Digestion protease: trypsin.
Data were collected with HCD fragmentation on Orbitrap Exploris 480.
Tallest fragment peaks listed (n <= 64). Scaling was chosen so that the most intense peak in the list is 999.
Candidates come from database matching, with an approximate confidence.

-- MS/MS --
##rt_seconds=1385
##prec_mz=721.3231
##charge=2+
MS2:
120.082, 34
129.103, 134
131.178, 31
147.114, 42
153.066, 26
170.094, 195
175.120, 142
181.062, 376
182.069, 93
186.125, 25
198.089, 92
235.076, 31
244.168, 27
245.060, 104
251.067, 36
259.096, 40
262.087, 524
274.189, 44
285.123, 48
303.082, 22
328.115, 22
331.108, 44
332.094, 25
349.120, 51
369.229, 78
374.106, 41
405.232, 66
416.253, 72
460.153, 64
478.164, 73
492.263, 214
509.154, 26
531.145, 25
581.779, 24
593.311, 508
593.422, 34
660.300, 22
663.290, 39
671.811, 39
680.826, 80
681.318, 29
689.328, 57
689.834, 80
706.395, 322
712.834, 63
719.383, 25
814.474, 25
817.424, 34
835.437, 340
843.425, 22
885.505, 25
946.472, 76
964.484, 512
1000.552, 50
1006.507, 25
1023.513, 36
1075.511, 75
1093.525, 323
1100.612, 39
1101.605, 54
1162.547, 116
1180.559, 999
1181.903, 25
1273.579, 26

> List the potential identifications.
NM[+15.9949]SEEEITSMVR - secure

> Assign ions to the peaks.
- 175.120: y1
- 198.089: b2-CH4SO
- 235.076: int M[+15.9949]S
- 245.060: b2-NH3
- 259.096: int EE
- 262.087: b2
- 274.189: y2
- 285.123: b3-CH4SO
- 331.108: b3-H2O
- 332.094: b3-NH3
- 349.120: b3
- 405.232: y3
- 460.153: b4-H2O
- 478.164: b4
- 492.263: y4
- 581.779: y10-H2O++
- 593.311: y5
- 689.328: precursor-CH4SO++
- 689.834: precursor-CH4SO++ 13C
- 706.395: y6
- 817.424: y7-H2O
- 835.437: y7
- 946.472: y8-H2O
- 964.484: y8
- 1075.511: y9-H2O
- 1093.525: y9
- 1162.547: y10-H2O
- 1180.559: y10

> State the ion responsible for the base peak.
The peak at m/z 1180.559 comes from y10, that is, the last 10 residues (SEEEITSMVR), charge 1+.

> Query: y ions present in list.
y1, y2, y3, y4, y5, y6, y7, y8, y9 and y10.

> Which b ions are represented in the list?
b2, b3 and b4.

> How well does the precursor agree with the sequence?
The expected m/z is 721.3185, making the error +6.4 ppm.